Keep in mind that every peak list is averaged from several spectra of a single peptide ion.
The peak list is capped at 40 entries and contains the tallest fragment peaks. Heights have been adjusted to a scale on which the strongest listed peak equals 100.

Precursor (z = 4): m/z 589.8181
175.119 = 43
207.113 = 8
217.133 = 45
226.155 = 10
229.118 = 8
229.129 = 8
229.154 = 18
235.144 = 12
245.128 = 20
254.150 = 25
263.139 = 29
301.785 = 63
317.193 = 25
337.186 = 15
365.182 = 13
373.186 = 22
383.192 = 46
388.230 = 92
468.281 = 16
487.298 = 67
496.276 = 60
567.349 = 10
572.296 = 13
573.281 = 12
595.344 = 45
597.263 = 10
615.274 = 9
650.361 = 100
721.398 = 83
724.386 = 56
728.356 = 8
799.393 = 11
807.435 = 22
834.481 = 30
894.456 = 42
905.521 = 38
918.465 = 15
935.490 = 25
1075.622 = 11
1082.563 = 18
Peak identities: 175.119 is y(1), 226.155 is a(3), 229.118 is internal VE, 229.129 is y(2)-NH3, 235.144 is internal YV-CO, 254.150 is b(3), 263.139 is internal YV, 317.193 is y(3), 365.182 is b(4)-H2O, 383.192 is b(4), 388.230 is y(4), 468.281 is a(5), 487.298 is y(5), 496.276 is b(5), 567.349 is a(6), 595.344 is b(6), 650.361 is y(6), 721.398 is y(7), 724.386 is b(7), 834.481 is y(8), 905.521 is y(9), 1075.622 is y(11)
ID: PGVELVEPTSGNTGIALAYVAAAR, probability 0.99
Modified residues: none
Calculated monoisotopic mass: 2355.2434 Da
Share of listed intensity explained: 69%
Bonds covered: 14 of 23
From protein: Cysteine synthase A (cysK, P0ABK5)
Protein positions: 61-84
Residues the ladder does not order: P1-V3, P8-T13, G14-I15

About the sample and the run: Taxonomy: Escherichia coli. The technique used to fragment the peptides was HCD.